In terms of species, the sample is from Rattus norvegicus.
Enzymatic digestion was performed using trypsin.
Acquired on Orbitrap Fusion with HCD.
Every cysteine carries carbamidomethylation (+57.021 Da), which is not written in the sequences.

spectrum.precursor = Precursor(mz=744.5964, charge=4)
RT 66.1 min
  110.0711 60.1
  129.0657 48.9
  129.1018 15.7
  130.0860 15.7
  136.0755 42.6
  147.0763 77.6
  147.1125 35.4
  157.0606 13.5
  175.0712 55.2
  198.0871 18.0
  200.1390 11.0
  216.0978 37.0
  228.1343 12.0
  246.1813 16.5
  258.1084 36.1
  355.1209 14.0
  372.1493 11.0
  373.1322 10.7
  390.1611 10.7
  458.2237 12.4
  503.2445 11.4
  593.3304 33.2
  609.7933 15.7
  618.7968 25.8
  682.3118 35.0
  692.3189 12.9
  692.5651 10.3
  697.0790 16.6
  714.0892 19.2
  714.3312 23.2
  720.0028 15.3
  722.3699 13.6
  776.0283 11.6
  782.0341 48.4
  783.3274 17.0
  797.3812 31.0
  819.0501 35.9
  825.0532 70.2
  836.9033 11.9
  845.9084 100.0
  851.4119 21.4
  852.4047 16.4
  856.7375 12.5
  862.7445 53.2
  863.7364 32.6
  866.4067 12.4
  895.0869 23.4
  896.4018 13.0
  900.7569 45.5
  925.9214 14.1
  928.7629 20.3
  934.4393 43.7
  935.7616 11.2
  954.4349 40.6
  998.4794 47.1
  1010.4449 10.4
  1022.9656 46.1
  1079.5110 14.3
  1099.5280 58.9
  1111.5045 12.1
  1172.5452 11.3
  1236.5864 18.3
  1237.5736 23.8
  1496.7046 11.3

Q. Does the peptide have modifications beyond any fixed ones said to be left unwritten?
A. Negative.

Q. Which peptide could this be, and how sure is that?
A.
#1 SSTNLEWLHGCPPPYHTFEEPSYVK (prob. 0.99)

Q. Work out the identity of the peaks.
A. imm. H at 110.07; y1-H2O at 129.10; y1-NH3 at 130.09; imm. Y at 136.08; a2 at 147.08; y1 at 147.11; b2-H2O at 157.06; b2 at 175.07; int. TN-H2O at 198.09; int. NL-CO at 200.14; int. TN at 216.10; int. NL at 228.13; y2 at 246.18; b3-H2O at 258.11; int. HGC at 355.12; b4-H2O at 372.15; b4-NH3 at 373.13; b4 at 390.16; int. TNLE at 458.22; b5 at 503.24; y5 at 593.33; y10-H2O++ at 609.79; y10++ at 618.80; y17+++ at 682.31; y18+++ at 720.00; y6 at 722.37; y19+++ at 782.03; y13++ at 797.38; y20+++ at 825.05; y14-H2O++ at 836.90; y14++ at 845.91; y7 at 851.41; y21+++ at 862.74; y22+++ at 900.76; y15++ at 925.92; y23+++ at 934.44; y16++ at 954.43; y8 at 998.48; y17++ at 1022.97; y18++ at 1079.51; y9 at 1099.53; y19++ at 1172.55; y10 at 1236.59; y12 at 1496.70

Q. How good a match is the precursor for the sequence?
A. The theoretical value, m/z 744.5972, yields a relative error of -1.0 ppm.

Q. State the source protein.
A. Cytochrome c oxidase subunit 1 (Mt-co1, P05503), residues 488 to 512 (shared; other genes: 3).